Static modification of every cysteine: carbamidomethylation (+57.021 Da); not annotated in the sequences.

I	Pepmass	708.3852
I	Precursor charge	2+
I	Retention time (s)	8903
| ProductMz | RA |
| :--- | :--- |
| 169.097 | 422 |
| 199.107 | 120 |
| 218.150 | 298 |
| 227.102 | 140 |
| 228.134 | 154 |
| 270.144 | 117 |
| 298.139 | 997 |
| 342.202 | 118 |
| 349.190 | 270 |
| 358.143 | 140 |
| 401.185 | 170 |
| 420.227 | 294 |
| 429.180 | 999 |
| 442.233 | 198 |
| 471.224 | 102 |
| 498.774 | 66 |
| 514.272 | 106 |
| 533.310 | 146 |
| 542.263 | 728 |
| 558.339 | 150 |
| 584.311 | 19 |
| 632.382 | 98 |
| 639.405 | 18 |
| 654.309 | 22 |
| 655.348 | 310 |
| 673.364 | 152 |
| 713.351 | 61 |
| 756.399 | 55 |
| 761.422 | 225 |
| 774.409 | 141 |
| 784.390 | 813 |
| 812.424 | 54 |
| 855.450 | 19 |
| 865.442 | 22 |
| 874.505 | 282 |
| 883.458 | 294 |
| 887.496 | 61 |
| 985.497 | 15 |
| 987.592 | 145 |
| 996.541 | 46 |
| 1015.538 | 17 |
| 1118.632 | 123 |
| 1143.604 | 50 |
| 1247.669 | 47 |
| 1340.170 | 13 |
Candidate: unknown
Observed mass: 1414.756 Da

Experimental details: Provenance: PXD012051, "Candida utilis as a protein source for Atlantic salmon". The sample material stems from Salmo salar. The sample: material: blood plasma. The digest was prepared with trypsin. The instrument used was Q Exactive.